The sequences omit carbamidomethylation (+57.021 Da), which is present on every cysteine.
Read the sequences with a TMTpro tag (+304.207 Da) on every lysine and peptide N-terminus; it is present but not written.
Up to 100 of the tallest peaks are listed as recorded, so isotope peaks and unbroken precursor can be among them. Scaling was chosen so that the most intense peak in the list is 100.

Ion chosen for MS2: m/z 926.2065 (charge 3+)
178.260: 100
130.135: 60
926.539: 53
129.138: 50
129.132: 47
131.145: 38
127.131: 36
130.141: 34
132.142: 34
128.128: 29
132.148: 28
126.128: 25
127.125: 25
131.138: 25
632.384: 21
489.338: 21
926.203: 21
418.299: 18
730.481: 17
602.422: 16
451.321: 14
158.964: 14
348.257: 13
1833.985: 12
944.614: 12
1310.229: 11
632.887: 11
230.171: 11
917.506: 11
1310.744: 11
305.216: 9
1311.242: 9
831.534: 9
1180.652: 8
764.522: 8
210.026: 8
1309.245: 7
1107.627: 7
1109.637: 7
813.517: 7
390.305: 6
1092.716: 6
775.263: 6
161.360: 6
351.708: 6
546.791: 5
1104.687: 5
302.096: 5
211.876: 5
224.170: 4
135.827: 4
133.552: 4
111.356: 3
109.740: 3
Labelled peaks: 126.128 (reporter ion), 127.125 (reporter ion), 127.131 (reporter ion), 128.128 (reporter ion), 129.132 (reporter ion), 129.138 (reporter ion), 130.135 (reporter ion), 130.141 (reporter ion), 131.138 (reporter ion), 131.145 (reporter ion), 132.142 (reporter ion), 132.148 (reporter ion), 305.216 (whole tag), 390.305 (a1), 418.299 (b1), 451.321 (y1), 489.338 (b2), 602.422 (b3), 632.384 (y8++), 632.887 (y8++ isotope), 730.481 (b4), 764.522 (y4), 813.517 (b5-H2O), 831.534 (b5), 926.203 (prec+++), 926.539 (prec+++ isotope), 944.614 (b6)
Assignment: LALQTIPEDLDLRDDSLLK - 99%
Modifications: only the fixed ones | Chemical formula: C111[13C]14H212N26[15N]4O39 | Monoisotopic mass: 2775.5879 Da | Matched intensity: 70% | Backbone bonds with an ion: 9 of 18 | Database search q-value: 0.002

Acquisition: The biological source of the sample is Mus musculus. Experimental condition: material: heart. The protease here was trypsin. Fragment spectra were generated by HCD and measured on Orbitrap Fusion Lumos.